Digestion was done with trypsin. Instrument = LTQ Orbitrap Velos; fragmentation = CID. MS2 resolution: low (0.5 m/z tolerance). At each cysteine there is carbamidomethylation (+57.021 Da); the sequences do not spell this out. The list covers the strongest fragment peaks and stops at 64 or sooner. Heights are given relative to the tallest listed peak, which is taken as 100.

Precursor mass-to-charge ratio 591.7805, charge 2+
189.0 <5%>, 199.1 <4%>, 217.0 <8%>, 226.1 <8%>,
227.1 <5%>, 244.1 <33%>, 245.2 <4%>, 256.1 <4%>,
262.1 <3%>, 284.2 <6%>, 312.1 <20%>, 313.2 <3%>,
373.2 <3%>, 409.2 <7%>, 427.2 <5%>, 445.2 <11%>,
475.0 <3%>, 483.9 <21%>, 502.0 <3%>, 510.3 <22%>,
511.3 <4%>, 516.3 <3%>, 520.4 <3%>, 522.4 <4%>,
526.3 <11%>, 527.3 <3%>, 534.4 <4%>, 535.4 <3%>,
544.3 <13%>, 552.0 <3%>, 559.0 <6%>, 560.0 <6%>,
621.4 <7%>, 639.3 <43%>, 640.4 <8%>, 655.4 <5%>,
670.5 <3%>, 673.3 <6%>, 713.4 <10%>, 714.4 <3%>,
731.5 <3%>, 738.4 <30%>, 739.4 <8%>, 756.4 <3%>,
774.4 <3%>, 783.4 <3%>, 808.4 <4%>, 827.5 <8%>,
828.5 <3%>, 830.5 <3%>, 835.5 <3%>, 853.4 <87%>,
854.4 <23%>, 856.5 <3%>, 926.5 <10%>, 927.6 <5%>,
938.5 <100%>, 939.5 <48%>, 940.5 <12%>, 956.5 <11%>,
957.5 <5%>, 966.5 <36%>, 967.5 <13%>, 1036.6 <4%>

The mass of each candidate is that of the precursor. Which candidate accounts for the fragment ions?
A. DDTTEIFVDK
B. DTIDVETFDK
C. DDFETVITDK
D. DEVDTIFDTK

B

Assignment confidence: 99%
Identified fragments:
853.4 y7
639.3 y5
966.5 y8
244.1 y2-H2O
738.4 y6
854.4 y7 M+1
510.3 y4
483.9 y8 2+
312.1 b3-H2O
544.3 b5
967.5 y8 M+1
445.2 b4
526.3 b5-H2O
640.4 y5 M+1
217.0 b2
739.4 y6 M+1
409.2 y3
673.3 b6
189.0 a2
511.3 y4 M+1
199.1 b2-H2O
1036.6 b9
516.3 a5
527.3 b5-H2O M+1
774.4 b7
756.4 b7-H2O
262.1 y2